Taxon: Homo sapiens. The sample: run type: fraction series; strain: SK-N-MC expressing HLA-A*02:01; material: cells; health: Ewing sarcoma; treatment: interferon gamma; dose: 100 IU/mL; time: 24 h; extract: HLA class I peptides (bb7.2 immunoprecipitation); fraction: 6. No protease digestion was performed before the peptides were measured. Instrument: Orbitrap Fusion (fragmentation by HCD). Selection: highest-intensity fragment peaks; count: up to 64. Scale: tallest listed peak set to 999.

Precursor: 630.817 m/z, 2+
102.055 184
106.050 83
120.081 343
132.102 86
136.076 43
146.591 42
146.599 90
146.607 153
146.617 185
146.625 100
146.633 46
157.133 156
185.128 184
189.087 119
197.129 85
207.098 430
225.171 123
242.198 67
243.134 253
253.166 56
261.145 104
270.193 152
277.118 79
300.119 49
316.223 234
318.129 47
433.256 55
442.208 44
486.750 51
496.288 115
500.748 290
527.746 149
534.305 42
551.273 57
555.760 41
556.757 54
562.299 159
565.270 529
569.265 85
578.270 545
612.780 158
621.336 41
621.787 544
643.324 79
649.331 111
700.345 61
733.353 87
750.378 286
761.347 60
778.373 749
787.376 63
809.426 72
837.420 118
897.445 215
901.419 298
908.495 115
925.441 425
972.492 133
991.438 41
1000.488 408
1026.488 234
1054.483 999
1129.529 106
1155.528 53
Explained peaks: 132.102 = y1, 261.145 = y2, 991.438 = y9, 270.193 = b2, 496.288 = b4, 643.324 = b5, 700.345 = b6, 787.376 = b7, 901.419 = b8, 1000.488 = b9, 500.748 = b9++, 1129.529 = b10, 565.270 = b10++, 243.134 = y2-H2O, 253.166 = b2-NH3, 837.420 = b8-CH4SO, 442.208 = b8-H2O++, 556.757 = b10-NH3++, 242.198 = a2, 972.492 = a9, 102.055 = immonium E
Peptide: RLPEM(ox)GSNVEL [almost certain]
Mods: oxidation on M5; Matched intensity: 29%; Bond coverage: 8 of 10; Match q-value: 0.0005; Source protein: Transformation/transcription domain-associated protein (TRRAP, Q9Y4A5); Position in protein: 696-706; Organism: Homo sapiens
Another precursor seems to contribute: RLYESEFETS, charge 2, m/z 630.79; its peaks: 106.050 = y1, 207.098 = y2, 433.256 = b3, 562.299 = b4, 649.331 = b5, 778.373 = b6, 925.441 = b7, 1054.483 = b8, 1155.528 = b9